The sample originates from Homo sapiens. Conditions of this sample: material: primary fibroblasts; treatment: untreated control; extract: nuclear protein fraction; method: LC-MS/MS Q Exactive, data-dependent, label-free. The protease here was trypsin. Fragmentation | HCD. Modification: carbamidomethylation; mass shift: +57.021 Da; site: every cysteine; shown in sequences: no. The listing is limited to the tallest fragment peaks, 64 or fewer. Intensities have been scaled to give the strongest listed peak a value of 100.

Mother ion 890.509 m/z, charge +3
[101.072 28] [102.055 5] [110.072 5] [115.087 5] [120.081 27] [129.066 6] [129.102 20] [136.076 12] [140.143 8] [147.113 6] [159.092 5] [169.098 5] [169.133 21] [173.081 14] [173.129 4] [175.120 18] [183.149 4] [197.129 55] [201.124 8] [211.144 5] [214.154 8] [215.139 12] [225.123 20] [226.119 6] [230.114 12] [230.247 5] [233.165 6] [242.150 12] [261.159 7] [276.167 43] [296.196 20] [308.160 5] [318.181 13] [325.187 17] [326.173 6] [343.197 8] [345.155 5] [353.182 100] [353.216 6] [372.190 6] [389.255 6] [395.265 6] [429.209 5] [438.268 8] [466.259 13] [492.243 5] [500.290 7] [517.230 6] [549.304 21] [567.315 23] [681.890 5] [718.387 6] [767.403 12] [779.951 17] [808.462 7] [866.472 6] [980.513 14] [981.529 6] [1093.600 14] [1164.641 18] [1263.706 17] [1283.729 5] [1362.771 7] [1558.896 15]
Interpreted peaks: 353.182: b3, 197.129: a2, 276.167: y2, 101.072: Q immonium, 120.081: F immonium, 567.315: b5, 549.304: b5-H2O, 296.196: int. VPV, 225.123: b2, 175.120: y1, 1164.641: y10, 779.951: y14²⁺, 325.187: a3, 1263.706: y11, 1558.896: y14, 980.513: y8, 1093.600: y9, 318.181: int. LFG, 230.114: int. TQ, 242.150: int. IQ, 215.139: int. IT, 767.403: y6, 214.154: int. IQ-CO, 343.197: int. QIT, 1362.771: y12, 808.462: b7, 261.159: int. LF, 233.165: int. LF-CO, 866.472: y7, 395.265: int. VPVV, 353.216: int. GVPV, 492.243: y4, 681.890: y12²⁺
What it could be:
  (pyro)-QIQITQLFGVPVVVALNVFKTDTR	0.99
Mods: cyclisation to pyroglutamate on the N-terminus; Elemental formula: C124H201N31O34; Explained intensity: 72%; Bonds covered: 15 of 23; Species: Homo sapiens